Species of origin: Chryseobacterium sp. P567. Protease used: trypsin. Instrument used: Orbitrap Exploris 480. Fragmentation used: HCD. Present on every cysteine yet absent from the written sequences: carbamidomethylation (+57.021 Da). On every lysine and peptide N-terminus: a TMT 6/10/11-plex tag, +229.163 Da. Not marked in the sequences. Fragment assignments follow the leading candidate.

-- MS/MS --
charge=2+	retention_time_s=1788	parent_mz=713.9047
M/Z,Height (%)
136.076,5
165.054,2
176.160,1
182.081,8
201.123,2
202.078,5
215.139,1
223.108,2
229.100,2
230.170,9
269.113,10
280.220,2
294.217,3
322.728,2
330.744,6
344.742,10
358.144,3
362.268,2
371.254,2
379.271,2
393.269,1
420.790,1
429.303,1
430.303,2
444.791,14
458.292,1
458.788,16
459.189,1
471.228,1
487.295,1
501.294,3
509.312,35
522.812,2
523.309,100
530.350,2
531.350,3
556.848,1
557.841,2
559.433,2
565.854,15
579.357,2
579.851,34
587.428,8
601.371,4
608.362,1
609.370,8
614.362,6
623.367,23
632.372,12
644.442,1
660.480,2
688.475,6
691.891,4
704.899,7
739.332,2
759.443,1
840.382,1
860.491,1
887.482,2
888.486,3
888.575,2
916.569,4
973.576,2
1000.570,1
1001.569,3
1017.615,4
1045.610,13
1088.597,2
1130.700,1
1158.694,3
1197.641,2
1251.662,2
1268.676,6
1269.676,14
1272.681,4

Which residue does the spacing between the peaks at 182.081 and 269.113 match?
The residue matching the gap of 87.032 is serine (S), residue mass 87.032.

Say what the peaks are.
y_1 +Y = 182.081; y_2 +S = 269.113; y_6 = 739.332; y_7 +T = 840.382; b_1 +K = 587.428; b_2 +T = 688.475; b_4 +PM = 916.569; b_4++ = 458.788; b_5 +E = 1045.610; b_5++ = 523.309; b_6 +L = 1158.694; b_6++ = 579.851; b_7++ +S = 623.367; b_7-H2O++ = 614.362; a_1 = 559.433; a_2 = 660.480; a_4 = 888.575; a_5 = 1017.615; a_6 = 1130.700; precursor-H2O++ = 704.899; int(LS) = 201.123; int(PM) = 229.100; int(PME) = 358.144; int(TPME) = 459.189; int(PMEL) = 471.228; immonium Y = 136.076; intact tag = 230.170

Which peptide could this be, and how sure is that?
KTPMELSY
Match probability: 98%
Other candidates: nothing close